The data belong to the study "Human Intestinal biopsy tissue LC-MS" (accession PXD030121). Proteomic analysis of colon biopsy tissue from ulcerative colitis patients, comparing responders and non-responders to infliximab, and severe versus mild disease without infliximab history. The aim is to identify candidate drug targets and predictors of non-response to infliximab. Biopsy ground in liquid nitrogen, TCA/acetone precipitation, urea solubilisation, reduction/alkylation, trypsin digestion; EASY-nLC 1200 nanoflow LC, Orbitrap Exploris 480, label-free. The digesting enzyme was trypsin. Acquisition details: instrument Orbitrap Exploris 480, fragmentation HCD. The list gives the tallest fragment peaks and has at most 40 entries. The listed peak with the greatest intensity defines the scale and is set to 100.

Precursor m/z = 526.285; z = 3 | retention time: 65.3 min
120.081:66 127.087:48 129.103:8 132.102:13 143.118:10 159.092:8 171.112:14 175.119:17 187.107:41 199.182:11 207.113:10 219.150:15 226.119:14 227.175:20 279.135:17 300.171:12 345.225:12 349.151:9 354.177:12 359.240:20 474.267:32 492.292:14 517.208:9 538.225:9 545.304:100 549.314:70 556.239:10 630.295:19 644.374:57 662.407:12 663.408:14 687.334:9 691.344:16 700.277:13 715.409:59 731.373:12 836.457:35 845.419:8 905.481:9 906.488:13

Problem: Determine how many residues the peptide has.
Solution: A total of 15 residues.

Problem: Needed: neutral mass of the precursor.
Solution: Neutral mass: 1575.833 Da; formula: (m/z − 1.00728) × 3.

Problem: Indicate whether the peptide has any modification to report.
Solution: Yes, modified as follows: carbamylation on K8.

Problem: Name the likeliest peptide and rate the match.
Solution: FSNISAAK[Carbamyl]AVADAIR
Chance of being right: 90%

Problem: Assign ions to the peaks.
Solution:
175.119  y1
359.240  y3
474.267  y4
545.304  y5
644.374  y6
715.409  y7
349.151  b3
691.344  b7
845.419  b8-NH3
207.113  a2
143.118  int AV-CO
171.112  int AV
120.081  imm F

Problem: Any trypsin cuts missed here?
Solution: The peptide contains none.

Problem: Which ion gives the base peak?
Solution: The peak at m/z 545.304 is the ion y5, which here means the last 5 residues (ADAIR), charge 1+.